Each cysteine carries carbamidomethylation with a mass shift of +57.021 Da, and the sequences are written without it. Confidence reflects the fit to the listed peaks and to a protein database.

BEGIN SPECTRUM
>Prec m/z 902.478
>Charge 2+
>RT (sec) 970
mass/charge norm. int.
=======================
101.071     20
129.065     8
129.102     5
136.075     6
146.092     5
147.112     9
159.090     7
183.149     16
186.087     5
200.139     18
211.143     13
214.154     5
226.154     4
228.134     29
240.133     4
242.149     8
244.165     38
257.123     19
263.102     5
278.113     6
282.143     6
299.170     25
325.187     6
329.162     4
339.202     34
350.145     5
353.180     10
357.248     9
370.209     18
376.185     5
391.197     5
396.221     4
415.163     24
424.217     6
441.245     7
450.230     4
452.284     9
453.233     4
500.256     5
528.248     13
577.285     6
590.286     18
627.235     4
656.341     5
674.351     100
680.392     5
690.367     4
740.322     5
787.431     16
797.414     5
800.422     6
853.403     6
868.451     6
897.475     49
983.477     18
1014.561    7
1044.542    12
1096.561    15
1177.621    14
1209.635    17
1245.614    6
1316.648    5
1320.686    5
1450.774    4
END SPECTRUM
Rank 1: NLAAAWYVQIPGMEIK
Match probability: 0.99
Other contenders: none in contention
Modifications: none
Chemical formula: C84H130N20O22S
Theoretical neutral mass: 1802.9389 Da
Bonds covered: 9 of 15
Measured neutral mass: 1802.941 Da
Residues whose order the peaks leave open: N1-L2, V8-Q9, P11-I15
Peak identities: 674.351 (y6) | 897.475 (y8-H2O) | 339.202 (internal QIP) | 228.134 (b2) | 299.170 (b3) | 415.163 (internal PGME) | 101.071 (Imm-Q) | 370.209 (b4) | 200.139 (a2) | 1209.635 (b11-H2O) | 787.431 (y7) | 183.149 (internal IP-CO) | 1177.621 (y10) | 211.143 (internal IP) | 528.248 (internal PGMEI) | 353.180 (b4-NH3) | 147.112 (y1) | 242.149 (internal QI) | 159.090 (Imm-W) | 441.245 (b5) | 1014.561 (y9) | 136.075 (Imm-Y) | 424.217 (b5-NH3) | 282.143 (b3-NH3) | 656.341 (y6-H2O) | 391.197 (internal YVQ) | 129.102 (y1-H2O) | 214.154 (internal QI-CO) | 396.221 (internal QIPG) | 329.162 (internal AAW)

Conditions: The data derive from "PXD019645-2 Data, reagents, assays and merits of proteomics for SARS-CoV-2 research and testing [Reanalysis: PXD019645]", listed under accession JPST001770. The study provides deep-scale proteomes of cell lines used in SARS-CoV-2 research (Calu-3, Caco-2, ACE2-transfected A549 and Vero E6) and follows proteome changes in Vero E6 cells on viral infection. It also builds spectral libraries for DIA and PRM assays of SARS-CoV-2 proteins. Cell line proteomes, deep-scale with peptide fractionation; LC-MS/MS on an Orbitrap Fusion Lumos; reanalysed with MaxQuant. Digest: trypsin. Instrument for these spectra: Orbitrap Fusion Lumos.